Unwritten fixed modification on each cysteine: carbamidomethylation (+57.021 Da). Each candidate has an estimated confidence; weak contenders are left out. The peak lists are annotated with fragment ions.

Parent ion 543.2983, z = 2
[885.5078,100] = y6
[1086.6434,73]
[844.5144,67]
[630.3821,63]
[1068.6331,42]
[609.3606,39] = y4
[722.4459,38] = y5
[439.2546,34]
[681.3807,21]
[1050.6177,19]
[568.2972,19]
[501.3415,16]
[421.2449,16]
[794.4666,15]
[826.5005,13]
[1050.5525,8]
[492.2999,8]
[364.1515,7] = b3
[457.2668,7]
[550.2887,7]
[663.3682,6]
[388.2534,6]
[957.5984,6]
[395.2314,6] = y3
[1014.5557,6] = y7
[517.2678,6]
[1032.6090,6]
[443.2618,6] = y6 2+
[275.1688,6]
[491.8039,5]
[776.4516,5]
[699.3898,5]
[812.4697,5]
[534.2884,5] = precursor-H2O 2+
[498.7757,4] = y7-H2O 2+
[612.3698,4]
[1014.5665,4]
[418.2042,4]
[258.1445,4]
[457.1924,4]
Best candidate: AEYLK[+86.0368]TFK
Certainty: 0.90
Molecular formula: C52H80N10O15
Calculated mass: 1084.5805 Da
Intensity explained: 29%
Cleavages seen: 5 of 7
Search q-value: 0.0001

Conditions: The biological source of the sample is Mus musculus. Recorded for this sample: material: kidney. Digestion was done with trypsin. What were the spectra measured on? timsTOF Pro. These are deconvoluted peaks, so an ion of higher charge, the precursor included, can appear at its 1+ m/z.